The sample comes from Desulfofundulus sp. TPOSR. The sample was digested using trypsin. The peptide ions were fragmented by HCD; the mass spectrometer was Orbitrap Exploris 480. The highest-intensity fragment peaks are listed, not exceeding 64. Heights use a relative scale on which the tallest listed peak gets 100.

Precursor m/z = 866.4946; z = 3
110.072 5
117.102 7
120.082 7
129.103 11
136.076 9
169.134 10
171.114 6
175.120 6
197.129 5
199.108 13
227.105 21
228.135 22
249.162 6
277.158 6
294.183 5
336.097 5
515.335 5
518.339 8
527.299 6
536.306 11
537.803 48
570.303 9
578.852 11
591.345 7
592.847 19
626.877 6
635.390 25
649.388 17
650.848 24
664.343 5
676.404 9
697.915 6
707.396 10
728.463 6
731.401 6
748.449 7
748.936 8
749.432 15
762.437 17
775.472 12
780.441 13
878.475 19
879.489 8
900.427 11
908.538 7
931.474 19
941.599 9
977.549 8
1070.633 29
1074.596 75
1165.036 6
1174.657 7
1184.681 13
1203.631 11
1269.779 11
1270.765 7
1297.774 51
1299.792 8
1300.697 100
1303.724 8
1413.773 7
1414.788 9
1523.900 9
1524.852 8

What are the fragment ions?
1300.70 [y11]; 1074.60 [y9]; 1297.77 [b11]; 537.80 [y9^2+]; 650.85 [y11^2+]; 228.14 [b2]; 227.11 [int. PE]; 878.48 [y7]; 592.85 [b10^2+]; 762.44 [b13^2+]; 649.39 [b11^2+]; 749.43 [y6]; 780.44 [b7]; 1184.68 [b10]; 199.11 [int. PE-CO]; 1203.63 [y10]; 1269.78 [a11]; 536.31 [b9^2+]; 169.13 [int. PV-CO]; 707.40 [y12^2+]; 136.08 [Y immonium]; 1414.79 [y12 isotope]; 570.30 [b5]; 977.55 [y8]; 518.34 [int. IKYL]; 908.54 [b8]; 1413.77 [y12]; 175.12 [y1]; 527.30 [b9-H2O^2+]; 697.92 [b12^2+]; 249.16 [int. YL-CO]; 277.16 [int. YL]; 197.13 [int. PV]; 515.34 [y4]

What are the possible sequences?
VQEGRPIKYLLPEPVEAYILNR [99%]